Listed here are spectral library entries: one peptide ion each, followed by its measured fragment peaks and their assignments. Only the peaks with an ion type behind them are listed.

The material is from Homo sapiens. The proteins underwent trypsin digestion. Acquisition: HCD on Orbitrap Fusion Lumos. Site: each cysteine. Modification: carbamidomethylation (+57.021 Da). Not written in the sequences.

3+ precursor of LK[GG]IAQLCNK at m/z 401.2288
* m/z 733.366 (18) <y6>
* m/z 716.342 (26) <y6-17>
* m/z 662.329 (20) <y5>
* m/z 645.303 (58) <y5-17>
* m/z 534.271 (60) <y4>
* m/z 469.313 (34) <b3>
* m/z 421.187 (94) <y3>
* m/z 404.161 (24) <y3-17>
* m/z 356.230 (36) <b2>
* m/z 261.156 (43) <y2>
* m/z 147.112 (57) <y1>
* m/z 130.086 (28) <y1-17>
* m/z 129.102 (100) <y1-18>
Certainty: 99%